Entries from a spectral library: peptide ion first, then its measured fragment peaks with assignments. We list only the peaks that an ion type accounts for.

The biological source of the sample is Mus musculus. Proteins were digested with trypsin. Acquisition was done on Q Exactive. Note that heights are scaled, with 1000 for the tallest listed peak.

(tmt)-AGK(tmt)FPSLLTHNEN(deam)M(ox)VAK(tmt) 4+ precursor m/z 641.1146
[110.072, 1000] imm(H)
[687.432, 873] b9^2+
[230.170, 782] cleaved tag
[447.314, 728] y2
[580.365, 673] b7^2+
[376.277, 618] y1
[629.422, 603] y4-CH4SO
[546.381, 561] y3
[542.324, 488] b11^3+
[585.338, 478] b12^3+
[625.120, 460] parent-CH4SO^4+
[623.682, 408] b13^3+
[625.369, 395] parent-CH4SO^4+ iso1
[744.446, 382] y5-CH4SO
[678.429, 324] b9-H2O^2+
[523.823, 301] b6^2+
[693.416, 241] y4
[808.443, 232] y5
[431.782, 221] b4^2+
[636.611, 218] parent-H2O^4+
[873.490, 198] y6-CH4SO
[672.692, 157] b14^3+
[755.962, 123] b10^2+
[252.110, 110] int(HN)
[514.823, 102] b6-H2O^2+
Probability: 0.90
Lower-ranked matches: (tmt)-AGK(tmt)FPSLLTHN(deam)ENM(ox)VAK(tmt), probability 0.10